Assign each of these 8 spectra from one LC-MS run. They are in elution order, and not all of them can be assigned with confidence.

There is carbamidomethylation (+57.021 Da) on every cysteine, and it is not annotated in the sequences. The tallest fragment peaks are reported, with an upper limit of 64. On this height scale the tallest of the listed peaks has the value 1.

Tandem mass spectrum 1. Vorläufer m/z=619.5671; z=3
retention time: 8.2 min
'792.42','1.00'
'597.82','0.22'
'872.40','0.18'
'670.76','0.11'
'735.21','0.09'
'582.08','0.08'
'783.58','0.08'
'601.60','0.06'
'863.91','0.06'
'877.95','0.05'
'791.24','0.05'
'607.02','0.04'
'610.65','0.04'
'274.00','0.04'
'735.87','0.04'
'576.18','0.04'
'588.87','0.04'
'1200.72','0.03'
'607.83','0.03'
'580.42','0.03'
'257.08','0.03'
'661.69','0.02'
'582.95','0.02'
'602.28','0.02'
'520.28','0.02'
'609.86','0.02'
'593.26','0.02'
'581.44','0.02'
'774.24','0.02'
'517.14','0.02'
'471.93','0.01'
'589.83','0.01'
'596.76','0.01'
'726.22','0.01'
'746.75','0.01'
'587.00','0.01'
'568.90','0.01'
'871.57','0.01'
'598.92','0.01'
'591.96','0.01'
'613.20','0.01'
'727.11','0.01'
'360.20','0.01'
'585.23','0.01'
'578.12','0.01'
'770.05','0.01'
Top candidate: LCNES(fo)GECCGNGCRR
Match probability: 90%
Theoretical neutral mass: 1855.6818 Da; Explained intensity: 64%; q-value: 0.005; Species: Trichococcus patagoniensis; Neutral mass: 1855.679 Da
Assignments: b2 at 274.00 | y8^2 at 520.28 | y14^3 at 582.08 | b10^2 at 597.82 | y11^2 at 670.76 | y12^2 at 735.21 | y13^2 at 792.42 | y14^2 at 872.40

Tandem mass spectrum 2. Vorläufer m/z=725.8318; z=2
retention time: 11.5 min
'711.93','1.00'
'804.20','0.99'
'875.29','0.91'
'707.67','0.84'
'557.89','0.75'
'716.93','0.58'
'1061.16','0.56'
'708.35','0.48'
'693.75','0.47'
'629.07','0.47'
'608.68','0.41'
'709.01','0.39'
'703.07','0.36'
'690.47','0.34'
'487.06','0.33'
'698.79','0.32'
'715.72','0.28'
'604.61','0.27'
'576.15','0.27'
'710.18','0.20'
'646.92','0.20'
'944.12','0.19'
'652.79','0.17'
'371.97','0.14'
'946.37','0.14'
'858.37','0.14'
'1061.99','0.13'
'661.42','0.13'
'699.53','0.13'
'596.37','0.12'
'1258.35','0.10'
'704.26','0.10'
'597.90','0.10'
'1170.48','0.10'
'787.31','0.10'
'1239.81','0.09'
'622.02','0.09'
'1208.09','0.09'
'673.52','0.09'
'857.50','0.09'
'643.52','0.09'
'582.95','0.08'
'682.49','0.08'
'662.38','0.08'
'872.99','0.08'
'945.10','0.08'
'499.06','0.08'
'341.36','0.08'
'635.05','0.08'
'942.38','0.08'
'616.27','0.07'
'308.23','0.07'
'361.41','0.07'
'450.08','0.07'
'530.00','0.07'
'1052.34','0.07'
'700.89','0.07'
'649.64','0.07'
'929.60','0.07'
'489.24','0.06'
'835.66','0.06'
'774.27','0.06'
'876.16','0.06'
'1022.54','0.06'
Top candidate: EIM(ox)DAANNSGAS(fo)VK
Match probability: 85%
Also possible: something unlisted 15%
Theoretical neutral mass: 1449.6406 Da; Explained intensity: 42%; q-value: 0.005; Species: Trichococcus patagoniensis; Neutral mass: 1449.649 Da
Assignments: b3-H2O at 371.97 | b4-H2O at 487.06 | y5 at 489.24 | b5 or y6 at 576.15 | y12^2 at 604.61 | b6-H2O at 629.07 | b6 at 646.92 | y13^2 at 661.42 | y7 at 690.47 | p-H2O^2 at 716.93 | y8-NH3 at 787.31 | y8 at 804.20 | y9-NH3 or b8-NH3 at 858.37 | y9 at 875.29 | y9 iso1 at 876.16 | b9-H2O at 944.12 | y10 at 946.37 | y11 at 1061.16 | y11 iso1 at 1061.99

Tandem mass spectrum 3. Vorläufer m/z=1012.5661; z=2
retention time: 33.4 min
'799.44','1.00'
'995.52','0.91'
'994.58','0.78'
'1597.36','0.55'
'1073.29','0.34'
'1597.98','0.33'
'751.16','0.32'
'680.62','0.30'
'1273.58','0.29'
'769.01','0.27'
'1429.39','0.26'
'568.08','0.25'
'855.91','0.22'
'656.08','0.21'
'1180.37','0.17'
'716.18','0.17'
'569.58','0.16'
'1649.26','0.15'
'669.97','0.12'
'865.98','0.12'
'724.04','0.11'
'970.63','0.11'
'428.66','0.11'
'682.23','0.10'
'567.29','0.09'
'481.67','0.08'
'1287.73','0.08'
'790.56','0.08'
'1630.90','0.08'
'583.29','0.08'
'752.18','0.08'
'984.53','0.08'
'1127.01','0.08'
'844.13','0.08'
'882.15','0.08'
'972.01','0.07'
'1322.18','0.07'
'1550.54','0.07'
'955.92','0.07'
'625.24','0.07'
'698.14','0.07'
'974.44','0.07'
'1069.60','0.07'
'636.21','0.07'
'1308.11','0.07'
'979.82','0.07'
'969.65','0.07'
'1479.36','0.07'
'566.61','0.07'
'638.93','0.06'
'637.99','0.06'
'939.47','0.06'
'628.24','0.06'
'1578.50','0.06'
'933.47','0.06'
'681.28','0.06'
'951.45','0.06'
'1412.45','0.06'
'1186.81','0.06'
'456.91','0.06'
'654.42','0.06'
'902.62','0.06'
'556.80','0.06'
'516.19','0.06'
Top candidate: AIEIPAGVTVTQQGNAVT(fo)VK
Match probability: 35%
Also possible: something unlisted 65%
Neutral mass: 2023.118 Da
Assignments: y4-NH3 at 456.91 | a6 at 567.29 | y7-H2O at 698.14 | y7 at 716.18 | b8 at 751.16 | b8 iso1 at 752.18 | y16^2 at 799.44 | y8 at 844.13 | y17^2 at 855.91 | b10-H2O at 933.47 | b10 at 951.45 | y10 at 1073.29 | b12 at 1180.37 | y12 at 1273.58 | y14-NH3 at 1412.45 | y14 at 1429.39 | b15 at 1479.36 | b16 at 1550.54 | y16 at 1597.36

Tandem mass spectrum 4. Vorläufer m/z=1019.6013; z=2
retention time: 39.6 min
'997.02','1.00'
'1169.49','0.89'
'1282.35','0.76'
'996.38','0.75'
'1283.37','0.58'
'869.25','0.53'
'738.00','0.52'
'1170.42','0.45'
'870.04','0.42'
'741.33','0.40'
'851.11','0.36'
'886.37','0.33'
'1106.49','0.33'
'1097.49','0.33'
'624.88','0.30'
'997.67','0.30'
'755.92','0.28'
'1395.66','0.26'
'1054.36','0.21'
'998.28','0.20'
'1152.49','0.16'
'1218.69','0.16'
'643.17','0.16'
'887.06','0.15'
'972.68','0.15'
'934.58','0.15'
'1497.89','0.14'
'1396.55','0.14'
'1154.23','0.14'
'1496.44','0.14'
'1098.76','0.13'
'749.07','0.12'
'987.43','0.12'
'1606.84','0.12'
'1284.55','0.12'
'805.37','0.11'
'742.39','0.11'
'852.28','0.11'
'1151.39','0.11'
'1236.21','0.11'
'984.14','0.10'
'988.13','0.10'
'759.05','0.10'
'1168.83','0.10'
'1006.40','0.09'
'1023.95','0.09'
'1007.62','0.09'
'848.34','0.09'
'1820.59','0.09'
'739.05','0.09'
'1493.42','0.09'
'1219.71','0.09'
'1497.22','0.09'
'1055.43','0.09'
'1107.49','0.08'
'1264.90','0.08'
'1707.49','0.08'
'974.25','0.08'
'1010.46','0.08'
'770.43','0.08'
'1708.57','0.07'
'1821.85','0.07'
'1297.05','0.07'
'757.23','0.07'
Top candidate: AVEELTLIS(fo)GQKPVITLAK
Match probability: 85%
Also possible: something unlisted 15%
Theoretical neutral mass: 2037.1722 Da; Explained intensity: 42%; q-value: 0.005; Species: Trichococcus patagoniensis; Neutral mass: 2037.188 Da
Assignments: b6 at 643.17 | y7 at 741.33 | y7 iso1 at 742.39 | y14^2 at 749.07 | y15^2 at 805.37 | b8 or y8 at 869.25 | y17^2 at 934.58 | b9 or y18^2 at 984.14 | y9 at 997.67 | p-H2O^2 at 1010.46 | y10 at 1054.36 | y10 iso1 at 1055.43 | b11-H2O at 1151.39 | b11-NH3 or y11-NH3 at 1152.49 | y11 at 1169.49 | y11 iso1 at 1170.42 | y12 at 1282.35 | y12 iso1 at 1283.37 | y13 at 1395.66 | y13 iso1 at 1396.55 | b15 at 1606.84

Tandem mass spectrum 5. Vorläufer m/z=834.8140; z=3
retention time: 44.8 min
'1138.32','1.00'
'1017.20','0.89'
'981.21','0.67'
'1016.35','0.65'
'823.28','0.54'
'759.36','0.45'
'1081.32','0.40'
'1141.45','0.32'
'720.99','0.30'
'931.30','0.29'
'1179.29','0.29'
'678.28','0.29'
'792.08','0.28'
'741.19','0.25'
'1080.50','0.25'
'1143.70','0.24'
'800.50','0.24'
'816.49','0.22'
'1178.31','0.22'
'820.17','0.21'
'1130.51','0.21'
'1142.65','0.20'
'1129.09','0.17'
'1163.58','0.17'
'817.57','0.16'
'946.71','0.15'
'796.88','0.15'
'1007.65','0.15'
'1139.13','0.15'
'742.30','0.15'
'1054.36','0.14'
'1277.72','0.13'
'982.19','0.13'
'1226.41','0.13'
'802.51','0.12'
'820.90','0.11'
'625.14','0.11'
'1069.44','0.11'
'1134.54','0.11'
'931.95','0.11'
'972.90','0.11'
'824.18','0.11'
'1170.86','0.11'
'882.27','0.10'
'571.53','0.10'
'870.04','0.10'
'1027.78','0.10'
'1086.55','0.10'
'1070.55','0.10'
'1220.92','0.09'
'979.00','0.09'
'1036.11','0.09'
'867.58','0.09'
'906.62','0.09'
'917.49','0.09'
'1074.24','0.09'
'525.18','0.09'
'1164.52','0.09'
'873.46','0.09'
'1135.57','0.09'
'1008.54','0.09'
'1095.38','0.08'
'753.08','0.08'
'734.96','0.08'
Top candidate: NLDKAVEELTLISGQKPVITLAK and a sodium ion in place of a proton (+21.982 Da), position not fixed by the fragments
Match probability: 90%
Species: Trichococcus patagoniensis; Neutral mass: 2501.420 Da
Assignments: y14^2 at 734.96 | y7 at 741.19 | y7 iso1 at 742.30 | b14^2 or y21-H2O^3 at 753.08 | y21^3 at 759.36 | b7 at 792.08 | y17^2 at 931.30 | y18^2 at 981.21 | y19^2 at 1016.35 | b9-NH3 at 1017.20 | b19^2 at 1036.11 | y10 at 1054.36 | y20^2 at 1080.50 | b20^2 at 1086.55 | y21^2 at 1138.32 | y11 at 1141.45 | y11 iso1 at 1142.65

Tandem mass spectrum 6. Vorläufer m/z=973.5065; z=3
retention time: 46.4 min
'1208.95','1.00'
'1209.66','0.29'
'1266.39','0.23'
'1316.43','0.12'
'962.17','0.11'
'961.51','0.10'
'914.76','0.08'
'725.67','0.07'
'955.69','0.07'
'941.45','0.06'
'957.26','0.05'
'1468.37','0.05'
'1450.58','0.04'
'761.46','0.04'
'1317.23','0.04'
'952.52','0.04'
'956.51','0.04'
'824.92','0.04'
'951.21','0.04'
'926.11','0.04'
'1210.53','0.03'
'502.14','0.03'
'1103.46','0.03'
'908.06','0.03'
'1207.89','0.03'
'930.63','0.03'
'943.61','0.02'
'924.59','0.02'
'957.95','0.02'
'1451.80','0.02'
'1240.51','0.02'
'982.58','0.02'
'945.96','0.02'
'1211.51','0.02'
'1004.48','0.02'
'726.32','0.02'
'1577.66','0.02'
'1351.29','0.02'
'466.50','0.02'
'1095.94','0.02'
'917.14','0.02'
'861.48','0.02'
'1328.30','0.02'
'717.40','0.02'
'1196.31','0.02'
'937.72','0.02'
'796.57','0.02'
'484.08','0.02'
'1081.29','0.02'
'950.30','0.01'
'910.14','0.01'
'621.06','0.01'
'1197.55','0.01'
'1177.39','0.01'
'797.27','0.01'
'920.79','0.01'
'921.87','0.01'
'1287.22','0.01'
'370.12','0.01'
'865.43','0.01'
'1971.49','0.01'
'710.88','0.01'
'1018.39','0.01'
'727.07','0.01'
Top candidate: ASQTNPT(fo)GGILEEAAPIHVSNIMLIDAK
Match probability: 85%
Also possible: something unlisted 15%
Theoretical neutral mass: 2917.4855 Da; Explained intensity: 51%; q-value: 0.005; Species: Trichococcus patagoniensis; Neutral mass: 2917.498 Da
Assignments: b5 at 502.14 | y14^2 at 761.46 | y26-H2O^3 at 914.76 | y17^2 at 926.11 | b19^2 at 957.95 | y18^2 at 982.58 | y9 at 1004.48 | y10 at 1103.46 | y23^2 at 1208.95 | y11 at 1240.51 | y24^2 at 1266.39 | y25^2 at 1316.43 | b26^2 at 1351.29 | b15 at 1468.37

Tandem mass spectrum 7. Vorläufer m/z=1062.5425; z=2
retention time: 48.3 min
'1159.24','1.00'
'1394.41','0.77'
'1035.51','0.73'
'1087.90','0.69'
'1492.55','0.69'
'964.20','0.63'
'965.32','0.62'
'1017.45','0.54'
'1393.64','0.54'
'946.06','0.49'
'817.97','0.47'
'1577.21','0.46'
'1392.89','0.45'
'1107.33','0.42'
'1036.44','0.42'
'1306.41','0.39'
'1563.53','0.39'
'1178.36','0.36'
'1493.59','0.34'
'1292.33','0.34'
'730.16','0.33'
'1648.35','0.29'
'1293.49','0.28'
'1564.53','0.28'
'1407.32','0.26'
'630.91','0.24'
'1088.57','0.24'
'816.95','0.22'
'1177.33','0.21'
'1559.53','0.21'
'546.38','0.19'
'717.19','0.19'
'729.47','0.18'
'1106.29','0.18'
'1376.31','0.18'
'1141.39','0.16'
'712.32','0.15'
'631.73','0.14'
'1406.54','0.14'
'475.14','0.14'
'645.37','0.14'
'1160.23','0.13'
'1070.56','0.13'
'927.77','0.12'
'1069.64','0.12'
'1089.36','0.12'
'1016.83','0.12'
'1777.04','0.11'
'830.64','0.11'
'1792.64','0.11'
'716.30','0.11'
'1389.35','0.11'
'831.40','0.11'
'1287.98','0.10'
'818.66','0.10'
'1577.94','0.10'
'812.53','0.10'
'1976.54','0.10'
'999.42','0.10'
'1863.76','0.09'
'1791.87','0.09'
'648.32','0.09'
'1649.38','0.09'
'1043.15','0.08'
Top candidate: M(ox)LADLAVTDAAAFTAVAEQAK as its M+1 isotope
Match probability: 90%
Theoretical neutral mass: 2122.0616 Da; Explained intensity: 57%; Species: Trichococcus patagoniensis; Neutral mass: 2123.070 Da (M+1 peak)
Assignments: y4 at 475.14 | b6 at 630.91 | b7-H2O at 712.32 | y7 at 716.30 | b7 at 730.16 | y8 at 816.95 | b9 at 946.06 | y9 at 964.20 | b10 at 1017.45 | y10 at 1035.51 | y10 iso1 at 1036.44 | y11 at 1106.29 | b12-H2O at 1141.39 | b12 at 1159.24 | b12 iso1 at 1160.23 | y12 at 1177.33 | y13 at 1292.33 | y13 iso1 at 1293.49 | b13 at 1306.41 | b14-H2O at 1389.35 | y14 at 1393.64 | b14 at 1407.32 | y15 at 1492.55 | y15 iso1 at 1493.59 | b16-H2O at 1559.53 | y16 at 1563.53 | y16 iso1 at 1564.53 | b17 at 1648.35 | b17 iso1 at 1649.38 | y18 at 1791.87 | b20 at 1976.54

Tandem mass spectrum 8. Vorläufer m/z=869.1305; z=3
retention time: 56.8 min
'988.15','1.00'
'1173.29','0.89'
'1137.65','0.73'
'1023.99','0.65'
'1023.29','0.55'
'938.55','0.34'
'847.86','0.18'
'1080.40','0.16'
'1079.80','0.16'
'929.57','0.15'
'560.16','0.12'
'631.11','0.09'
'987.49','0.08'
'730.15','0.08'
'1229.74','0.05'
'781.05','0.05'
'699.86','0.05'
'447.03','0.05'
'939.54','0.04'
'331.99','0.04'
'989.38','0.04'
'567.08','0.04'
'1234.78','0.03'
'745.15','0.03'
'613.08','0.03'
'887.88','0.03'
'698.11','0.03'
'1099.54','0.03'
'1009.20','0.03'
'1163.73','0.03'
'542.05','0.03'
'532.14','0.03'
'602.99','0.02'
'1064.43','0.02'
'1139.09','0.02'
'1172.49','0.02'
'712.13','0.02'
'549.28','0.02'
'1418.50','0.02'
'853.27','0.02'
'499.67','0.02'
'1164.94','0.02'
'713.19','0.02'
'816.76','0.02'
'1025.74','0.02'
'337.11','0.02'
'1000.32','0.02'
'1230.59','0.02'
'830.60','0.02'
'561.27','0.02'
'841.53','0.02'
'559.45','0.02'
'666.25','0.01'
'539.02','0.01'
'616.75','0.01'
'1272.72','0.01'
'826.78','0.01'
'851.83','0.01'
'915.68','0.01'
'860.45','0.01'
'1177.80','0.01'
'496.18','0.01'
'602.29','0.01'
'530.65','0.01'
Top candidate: M(ox)LADLAVT(fo)DAAAFTAVAEQAKAALAK
Match probability: 60%
Also possible: M(ox)LADLAVTDAAAFT(fo)AVAEQAKAALAK 20%; something unlisted 20%
The peaks do not settle the modification site.
Neutral mass: 2604.370 Da
Assignments for the leading candidate: b3 at 331.99 | b4 at 447.03 | a5 at 532.14 | b5-H2O at 542.05 | b5 at 560.16 | b5 iso1 at 561.27 | b6-H2O at 613.08 | b6 at 631.11 | b7-H2O at 712.13 | b7 at 730.15 | y16^2 at 781.05 | y19-H2O^2 or y9 at 929.57 | y19^2 at 938.55 | y20^2 at 988.15 | y21^2 at 1023.99 | y22^2 at 1080.40 | y11 at 1099.54 | y23^2 at 1137.65 | y24^2 at 1173.29

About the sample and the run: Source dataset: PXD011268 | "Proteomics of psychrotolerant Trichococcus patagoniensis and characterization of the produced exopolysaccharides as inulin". Derived from Trichococcus patagoniensis. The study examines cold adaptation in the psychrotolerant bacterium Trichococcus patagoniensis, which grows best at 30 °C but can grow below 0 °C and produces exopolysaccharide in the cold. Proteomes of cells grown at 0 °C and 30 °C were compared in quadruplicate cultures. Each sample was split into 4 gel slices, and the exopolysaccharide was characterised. Sample conditions: strain: DSM 18806T; material: cells; treatment: growth at 0 °C; extract: French press lysate, in-gel tryptic digest; fraction: gel slice d. The peptides result from digestion with trypsin. The instrument was LTQ Orbitrap, and the fragmentation method was CID. Fragment masses are of low resolution, good to about 0.5 m/z.